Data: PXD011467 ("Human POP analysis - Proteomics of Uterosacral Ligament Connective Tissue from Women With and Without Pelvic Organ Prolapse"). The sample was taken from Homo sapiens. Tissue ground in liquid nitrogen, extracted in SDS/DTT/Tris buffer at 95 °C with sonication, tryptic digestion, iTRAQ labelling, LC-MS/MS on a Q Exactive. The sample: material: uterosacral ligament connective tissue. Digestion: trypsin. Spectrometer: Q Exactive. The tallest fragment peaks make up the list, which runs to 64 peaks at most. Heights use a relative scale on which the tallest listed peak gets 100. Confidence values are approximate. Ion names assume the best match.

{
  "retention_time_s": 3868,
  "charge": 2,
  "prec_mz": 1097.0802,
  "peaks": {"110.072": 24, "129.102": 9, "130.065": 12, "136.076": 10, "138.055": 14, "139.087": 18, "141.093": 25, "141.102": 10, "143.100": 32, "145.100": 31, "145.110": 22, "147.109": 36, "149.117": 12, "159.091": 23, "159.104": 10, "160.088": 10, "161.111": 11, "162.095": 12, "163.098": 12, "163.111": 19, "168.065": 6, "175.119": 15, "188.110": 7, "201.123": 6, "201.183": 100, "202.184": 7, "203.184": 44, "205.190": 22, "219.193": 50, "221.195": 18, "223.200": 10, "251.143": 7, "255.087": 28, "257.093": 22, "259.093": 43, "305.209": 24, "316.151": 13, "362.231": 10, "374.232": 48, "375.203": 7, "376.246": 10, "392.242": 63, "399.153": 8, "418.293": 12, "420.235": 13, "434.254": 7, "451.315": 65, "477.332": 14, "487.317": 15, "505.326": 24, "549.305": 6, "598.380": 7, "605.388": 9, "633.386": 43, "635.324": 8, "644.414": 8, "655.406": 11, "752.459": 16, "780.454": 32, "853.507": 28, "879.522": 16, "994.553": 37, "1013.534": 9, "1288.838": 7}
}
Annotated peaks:
451.315  y1
598.380  y2
655.406  y3
853.507  y5
1013.534  y6
392.242  b1
505.326  b2
633.386  b3
780.454  b4
879.522  b5
994.553  b6
487.317  b2-18
477.332  a2
605.388  a3
752.459  a4
375.203  internal QFV
159.091  imm W
Top candidate: (+304.21)-SIQFVDWC(+57.02)PTGFK(+304.21) [98%]
Modified residues: an iTRAQ 8-plex tag on the N-terminus, carbamidomethylation on C8 and an iTRAQ 8-plex tag on K13; Formula: C88[13C]14H153N23[15N]2O26S; Intensity explained: 32%; Backbone bonds with an ion: 11 of 12; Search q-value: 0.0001; Stretches of unproven order: P9-T10